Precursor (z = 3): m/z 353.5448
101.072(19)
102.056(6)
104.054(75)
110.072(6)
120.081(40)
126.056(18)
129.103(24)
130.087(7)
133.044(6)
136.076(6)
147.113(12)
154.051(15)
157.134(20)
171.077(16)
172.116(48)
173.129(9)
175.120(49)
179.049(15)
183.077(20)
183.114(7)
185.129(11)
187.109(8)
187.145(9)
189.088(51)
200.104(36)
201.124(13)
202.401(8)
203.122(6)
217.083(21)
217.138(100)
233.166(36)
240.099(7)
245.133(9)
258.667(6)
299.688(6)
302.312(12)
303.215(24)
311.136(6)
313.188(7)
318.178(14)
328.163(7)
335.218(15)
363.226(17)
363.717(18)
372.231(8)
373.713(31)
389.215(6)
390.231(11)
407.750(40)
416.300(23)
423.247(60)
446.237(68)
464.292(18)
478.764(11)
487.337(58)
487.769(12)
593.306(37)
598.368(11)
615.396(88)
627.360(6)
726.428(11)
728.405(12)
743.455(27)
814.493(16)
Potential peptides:
* MLAQQAIKR [0.99]
Mods: none | Calculated monoisotopic mass: 1057.6066 Da | Error: +5.6 ppm | Share of listed intensity explained: 48% | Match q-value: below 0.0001 | Protein: Dolichyl-diphosphooligosaccharide--protein glycosyltransferase subunit 2 (RPN2, Q3SZI6) | Protein positions: 620-628 | Organism: Bos taurus
Peak identities:
101.072(19) Q immonium
102.056(6) none
104.054(75) M immonium
110.072(6) none
120.081(40) none
126.056(18) none
129.103(24) none
130.087(7) none
133.044(6) none
136.076(6) none
147.113(12) none
154.051(15) none
157.134(20) int. LA-CO
171.077(16) none
172.116(48) none
173.129(9) none
175.120(49) y1
179.049(15) none
183.077(20) none
183.114(7) none
185.129(11) int. LA
187.109(8) none
187.145(9) none
189.088(51) none
200.104(36) int. AQ
201.124(13) none
202.401(8) none
203.122(6) none
217.083(21) none
217.138(100) a2
233.166(36) none
240.099(7) none
245.133(9) b2
258.667(6) none
299.688(6) y5-NH3^2
302.312(12) none
303.215(24) y2
311.136(6) none
313.188(7) int. LAQ
318.178(14) none
328.163(7) int. AQQ
335.218(15) none
363.226(17) none
363.717(18) y6-NH3^2
372.231(8) y6^2
373.713(31) none
389.215(6) none
390.231(11) none
407.750(40) y7^2
416.300(23) y3
423.247(60) none
446.237(68) none
464.292(18) y8^2
478.764(11) none
487.337(58) y4
487.769(12) none
593.306(37) none
598.368(11) y5-NH3
615.396(88) y5
627.360(6) none
726.428(11) y6-NH3
728.405(12) none
743.455(27) y6
814.493(16) y7

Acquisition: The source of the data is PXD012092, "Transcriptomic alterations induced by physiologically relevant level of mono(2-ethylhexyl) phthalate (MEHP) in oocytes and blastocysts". This sample is of Bos taurus origin. Conditions of this sample: material: in vitro matured oocytes (pool of 200). enzyme=trypsin. Recorded on Q Exactive.